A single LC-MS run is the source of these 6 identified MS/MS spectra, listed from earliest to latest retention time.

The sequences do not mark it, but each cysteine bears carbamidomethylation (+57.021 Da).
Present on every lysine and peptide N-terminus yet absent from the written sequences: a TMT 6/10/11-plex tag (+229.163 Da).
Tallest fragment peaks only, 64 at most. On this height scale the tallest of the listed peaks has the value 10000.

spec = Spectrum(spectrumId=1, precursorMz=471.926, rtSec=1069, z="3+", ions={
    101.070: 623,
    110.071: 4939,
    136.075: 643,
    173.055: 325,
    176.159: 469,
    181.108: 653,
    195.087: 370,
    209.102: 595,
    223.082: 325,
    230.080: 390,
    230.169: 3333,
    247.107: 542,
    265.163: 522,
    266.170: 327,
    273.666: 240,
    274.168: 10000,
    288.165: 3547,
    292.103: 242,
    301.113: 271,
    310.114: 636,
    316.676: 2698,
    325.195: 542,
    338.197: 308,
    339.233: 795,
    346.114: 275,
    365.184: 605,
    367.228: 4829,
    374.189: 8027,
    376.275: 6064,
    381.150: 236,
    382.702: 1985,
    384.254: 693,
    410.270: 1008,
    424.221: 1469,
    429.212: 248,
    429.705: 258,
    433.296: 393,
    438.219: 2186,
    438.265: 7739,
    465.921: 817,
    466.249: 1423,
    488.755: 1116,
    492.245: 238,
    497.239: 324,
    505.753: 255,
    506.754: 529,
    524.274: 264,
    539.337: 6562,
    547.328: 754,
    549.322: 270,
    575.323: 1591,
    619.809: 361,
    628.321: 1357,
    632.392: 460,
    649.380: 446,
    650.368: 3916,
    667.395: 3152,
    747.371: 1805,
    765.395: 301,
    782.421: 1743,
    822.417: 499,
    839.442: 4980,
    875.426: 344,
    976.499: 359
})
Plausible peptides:
#1 HAHGDQYK | 99%
Modified residues: only the fixed ones
Theoretical neutral mass: 1412.7566 Da
Bonds covered: 7 of 7
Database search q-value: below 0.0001
Source protein: Isocitrate dehydrogenase [NADP] (IDH2, A0ABI7YM89)
Location: 173-180
What each peak is: 101.070 -> imm Q; 110.071 -> imm H; 136.075 -> imm Y; 173.055 -> internal GD; 181.108 -> internal AH-CO; 195.087 -> internal HG; 209.102 -> internal AH; 230.169 -> tag ion; 288.165 -> b3++; 301.113 -> internal GDQ; 310.114 -> internal HGD; 316.676 -> b4++; 339.233 -> a1+; 365.184 -> b5-H2O++; 367.228 -> b1+; 374.189 -> b5++; 376.275 -> y1+; 381.150 -> internal AHGD; 410.270 -> a2+; 429.212 -> b6-H2O++; 429.705 -> b6-NH3++; 438.219 -> b6++; 438.265 -> b2+; 465.921 -> precursor-H2O+++; 466.249 -> precursor-NH3+++; 488.755 -> y6++; 524.274 -> y7++; 539.337 -> y2+; 547.328 -> a3+; 575.323 -> b3+; 650.368 -> y3-NH3+; 667.395 -> y3+; 747.371 -> b5+; 765.395 -> y4-NH3+; 782.421 -> y4+; 822.417 -> y5-NH3+; 839.442 -> y5+; 875.426 -> b6+; 976.499 -> y6+

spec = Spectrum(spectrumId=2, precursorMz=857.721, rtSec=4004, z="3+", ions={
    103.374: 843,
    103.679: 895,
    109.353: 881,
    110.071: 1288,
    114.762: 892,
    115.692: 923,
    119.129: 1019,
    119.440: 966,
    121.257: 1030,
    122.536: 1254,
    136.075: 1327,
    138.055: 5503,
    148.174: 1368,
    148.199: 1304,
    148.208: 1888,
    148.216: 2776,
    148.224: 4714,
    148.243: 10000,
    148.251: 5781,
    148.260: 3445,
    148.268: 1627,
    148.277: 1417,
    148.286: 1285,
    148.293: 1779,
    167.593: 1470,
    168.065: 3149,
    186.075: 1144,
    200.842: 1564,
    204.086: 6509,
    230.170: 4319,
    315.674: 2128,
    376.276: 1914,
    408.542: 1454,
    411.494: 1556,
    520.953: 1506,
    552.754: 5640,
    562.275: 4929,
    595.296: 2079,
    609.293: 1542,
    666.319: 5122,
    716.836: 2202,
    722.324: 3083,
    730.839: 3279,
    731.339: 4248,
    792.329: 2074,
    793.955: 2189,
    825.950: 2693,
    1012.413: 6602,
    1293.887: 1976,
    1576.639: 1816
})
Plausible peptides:
#1 REDEEESLNEVGYDDIGGCR | 90%
Modified residues: only the fixed ones
Theoretical neutral mass: 2570.1394 Da
Bonds covered: 8 of 19
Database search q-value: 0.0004
Source protein: Transitional endoplasmic reticulum ATPase (VCP, A0ABI7XMA1)
Location: 191-210
What each peak is: 136.075 -> imm Y; 230.170 -> tag ion; 315.674 -> b3++; 552.754 -> b7++; 562.275 -> y5+; 609.293 -> b8++; 666.319 -> b9++; 722.324 -> b10-NH3++; 730.839 -> b10++; 731.339 -> b10++ M+1; 792.329 -> y7+; 1012.413 -> y9+

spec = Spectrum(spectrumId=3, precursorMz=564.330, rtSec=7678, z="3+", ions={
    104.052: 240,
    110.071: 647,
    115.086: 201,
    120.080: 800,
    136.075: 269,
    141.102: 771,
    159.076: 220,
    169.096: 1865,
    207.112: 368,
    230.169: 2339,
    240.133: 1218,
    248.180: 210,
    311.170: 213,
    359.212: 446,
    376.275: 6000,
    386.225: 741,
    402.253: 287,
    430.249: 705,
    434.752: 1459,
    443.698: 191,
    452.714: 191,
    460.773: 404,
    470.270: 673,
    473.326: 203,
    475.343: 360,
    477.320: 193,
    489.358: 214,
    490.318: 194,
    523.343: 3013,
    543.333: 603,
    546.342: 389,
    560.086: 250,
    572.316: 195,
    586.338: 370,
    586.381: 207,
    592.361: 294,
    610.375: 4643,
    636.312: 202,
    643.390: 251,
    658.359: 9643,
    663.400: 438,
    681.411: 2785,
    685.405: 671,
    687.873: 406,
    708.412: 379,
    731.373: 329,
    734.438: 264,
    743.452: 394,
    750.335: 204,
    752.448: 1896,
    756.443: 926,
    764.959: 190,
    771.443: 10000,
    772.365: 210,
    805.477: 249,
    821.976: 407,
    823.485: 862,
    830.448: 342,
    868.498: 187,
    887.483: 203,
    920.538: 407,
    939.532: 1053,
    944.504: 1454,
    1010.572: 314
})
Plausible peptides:
#1 EALDLPAAASFK | 99%
Modified residues: only the fixed ones
Theoretical neutral mass: 1689.9707 Da
Bonds covered: 11 of 11
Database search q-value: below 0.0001
Source protein: Bifunctional purine biosynthesis protein ATIC (ATIC, A0ABI7ZRX7)
Location: 255-266
What each peak is: 120.080 -> imm F; 141.102 -> internal PA-CO; 159.076 -> internal AS; 169.096 -> internal PA; 230.169 -> tag ion; 240.133 -> internal PAA; 311.170 -> internal PAAA; 359.212 -> b1+; 376.275 -> y1+; 402.253 -> a2+; 430.249 -> b2+; 460.773 -> y7++; 523.343 -> y2+; 543.333 -> b3+; 592.361 -> y3-H2O+; 610.375 -> y3+; 658.359 -> b4+; 663.400 -> y4-H2O+; 681.411 -> y4+; 734.438 -> y5-H2O+; 743.452 -> a5+; 752.448 -> y5+; 771.443 -> b5+; 805.477 -> y6-H2O+; 823.485 -> y6+; 868.498 -> b6+; 920.538 -> y7+; 939.532 -> b7+; 1010.572 -> b8+

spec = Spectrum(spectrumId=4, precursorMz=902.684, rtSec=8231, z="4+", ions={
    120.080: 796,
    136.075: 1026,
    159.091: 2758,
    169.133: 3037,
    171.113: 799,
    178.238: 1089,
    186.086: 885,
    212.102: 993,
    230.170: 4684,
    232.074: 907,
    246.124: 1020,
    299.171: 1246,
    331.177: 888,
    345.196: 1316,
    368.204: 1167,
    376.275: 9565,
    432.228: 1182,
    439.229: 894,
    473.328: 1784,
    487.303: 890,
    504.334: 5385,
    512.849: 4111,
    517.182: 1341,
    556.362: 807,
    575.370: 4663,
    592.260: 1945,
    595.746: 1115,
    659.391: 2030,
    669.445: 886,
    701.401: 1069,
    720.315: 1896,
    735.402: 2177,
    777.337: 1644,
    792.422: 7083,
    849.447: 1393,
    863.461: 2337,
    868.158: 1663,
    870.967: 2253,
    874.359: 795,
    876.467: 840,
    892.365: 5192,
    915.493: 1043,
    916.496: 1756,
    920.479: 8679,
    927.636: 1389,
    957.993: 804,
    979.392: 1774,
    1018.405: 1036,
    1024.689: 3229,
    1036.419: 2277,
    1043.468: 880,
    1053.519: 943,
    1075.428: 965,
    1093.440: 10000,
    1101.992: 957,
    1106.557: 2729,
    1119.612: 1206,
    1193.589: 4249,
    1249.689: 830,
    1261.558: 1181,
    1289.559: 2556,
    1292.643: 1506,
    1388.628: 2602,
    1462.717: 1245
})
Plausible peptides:
#1 DSCQGDSGGPVVCNNQLQGIVSWGAGCAQK | 99%
Modified residues: only the fixed ones
Theoretical neutral mass: 3606.7019 Da
Bonds covered: 20 of 29
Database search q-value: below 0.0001
Source protein: trypsin (LOC101085453, A0ABI7Z157)
Location: 194-223
What each peak is: 159.091 -> imm W; 171.113 -> internal GI; 186.086 -> internal QG; 212.102 -> internal GGP; 230.170 -> tag ion; 232.074 -> internal CA; 299.171 -> internal LQG; 345.196 -> b1+; 368.204 -> y4++; 376.275 -> y1+; 432.228 -> b2+; 487.303 -> y2-NH3+; 504.334 -> y2+; 517.182 -> internal CNNQ; 575.370 -> y3+; 592.260 -> b3+; 720.315 -> b4+; 735.402 -> y4+; 777.337 -> b5+; 792.422 -> y5+; 863.461 -> y6+; 874.359 -> b6-H2O+; 892.365 -> b6+; 920.479 -> y7+; 979.392 -> b7+; 1018.405 -> b8-H2O+; 1036.419 -> b8+; 1075.428 -> b9-H2O+; 1093.440 -> b9+; 1106.557 -> y8+; 1193.589 -> y9+; 1261.558 -> a11+; 1289.559 -> b11+; 1388.628 -> b12+

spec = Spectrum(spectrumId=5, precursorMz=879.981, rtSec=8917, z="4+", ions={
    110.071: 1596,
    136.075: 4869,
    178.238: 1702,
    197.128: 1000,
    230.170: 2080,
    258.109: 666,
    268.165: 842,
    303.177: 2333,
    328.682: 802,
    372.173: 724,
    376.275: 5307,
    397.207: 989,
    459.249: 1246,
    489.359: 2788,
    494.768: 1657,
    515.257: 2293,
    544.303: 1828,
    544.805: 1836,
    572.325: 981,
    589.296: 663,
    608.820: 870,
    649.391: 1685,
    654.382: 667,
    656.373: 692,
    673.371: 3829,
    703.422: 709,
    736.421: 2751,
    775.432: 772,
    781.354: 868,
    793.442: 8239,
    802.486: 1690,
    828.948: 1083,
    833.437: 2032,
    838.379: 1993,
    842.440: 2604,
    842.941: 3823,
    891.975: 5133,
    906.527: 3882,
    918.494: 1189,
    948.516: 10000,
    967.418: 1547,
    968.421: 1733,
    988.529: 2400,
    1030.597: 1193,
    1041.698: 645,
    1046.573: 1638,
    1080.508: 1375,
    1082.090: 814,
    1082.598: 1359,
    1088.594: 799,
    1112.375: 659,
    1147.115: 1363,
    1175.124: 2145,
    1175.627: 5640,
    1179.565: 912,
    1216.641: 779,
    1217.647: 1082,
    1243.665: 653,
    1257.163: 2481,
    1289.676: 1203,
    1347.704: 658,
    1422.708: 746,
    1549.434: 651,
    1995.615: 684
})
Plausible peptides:
#1 TLTGTVIDSGDGVTHVIPVAEGYVIGSCIK | 99%
Modified residues: only the fixed ones
Theoretical neutral mass: 3515.8951 Da
Bonds covered: 16 of 29
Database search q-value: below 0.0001
Source protein: Actin related protein 3 (ACTR3, A0ABI7YX96)
Location: 332-361
What each peak is: 110.071 -> imm H; 136.075 -> imm Y; 197.128 -> internal PV; 230.170 -> tag ion; 258.109 -> internal AEG; 268.165 -> internal PVA; 376.275 -> y1+; 397.207 -> internal PVAE; 489.359 -> y2+; 649.391 -> y3+; 703.422 -> b5+; 736.421 -> y4+; 775.432 -> y5-H2O+; 793.442 -> y5+; 802.486 -> b6+; 833.437 -> b15-H2O++; 842.440 -> b15++; 842.941 -> b15++ M+1; 891.975 -> b16++; 906.527 -> y6+; 948.516 -> b17++; 1030.597 -> b8+; 1046.573 -> b19++; 1082.090 -> b20++; 1082.598 -> b20++ M+1; 1175.124 -> b22++; 1175.627 -> b22++ M+1; 1289.676 -> b11+
Likely co-fragmented peptide: DVQTPFAVELEVLEGHEPDAGR/3 at m/z 879.78, with 303.177 -> y3+; 515.257 -> y5+; 572.325 -> b3+; 673.371 -> b4+; 781.354 -> y7+; 838.379 -> y8+; 967.418 -> y9+; 988.529 -> b7+; 1080.508 -> y10+; 1216.641 -> b9+

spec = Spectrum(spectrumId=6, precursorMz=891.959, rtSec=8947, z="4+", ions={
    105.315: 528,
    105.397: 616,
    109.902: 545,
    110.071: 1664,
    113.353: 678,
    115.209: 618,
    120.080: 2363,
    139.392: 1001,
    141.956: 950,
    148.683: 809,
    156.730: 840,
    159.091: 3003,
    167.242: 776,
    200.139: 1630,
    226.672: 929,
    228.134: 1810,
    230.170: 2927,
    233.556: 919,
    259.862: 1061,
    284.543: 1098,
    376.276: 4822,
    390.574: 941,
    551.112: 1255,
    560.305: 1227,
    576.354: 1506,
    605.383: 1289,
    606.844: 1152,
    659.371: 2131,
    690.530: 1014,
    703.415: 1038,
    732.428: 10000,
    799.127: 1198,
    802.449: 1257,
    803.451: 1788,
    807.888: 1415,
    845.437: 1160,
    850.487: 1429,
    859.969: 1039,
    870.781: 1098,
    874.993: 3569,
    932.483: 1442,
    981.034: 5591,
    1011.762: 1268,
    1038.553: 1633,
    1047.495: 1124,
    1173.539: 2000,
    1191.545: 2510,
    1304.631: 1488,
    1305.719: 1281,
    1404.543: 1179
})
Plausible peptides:
#1 CIGVGESDGSIWNPDGIDPKELEDFK | 90%
Modified residues: only the fixed ones
Theoretical neutral mass: 3563.8063 Da
Bonds covered: 10 of 25
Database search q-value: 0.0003
Source protein: Glutamate dehydrogenase 1, mitochondrial (GLUD1, A0ABI7WMV6)
Location: 334-359
What each peak is: 120.080 -> imm F; 159.091 -> imm W; 230.170 -> tag ion; 376.276 -> y1+; 560.305 -> b3+; 659.371 -> b4+; 732.428 -> y8++; 845.437 -> b6+; 874.993 -> y11++; 981.034 -> y13++; 1047.495 -> b8+; 1173.539 -> b10-H2O+; 1191.545 -> b10+; 1304.631 -> b11+

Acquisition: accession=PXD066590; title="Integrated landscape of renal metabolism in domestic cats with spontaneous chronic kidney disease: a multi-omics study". Material from Felis catus was analysed. For digestion, trypsin was used. Instrument of acquisition: Orbitrap Fusion Lumos.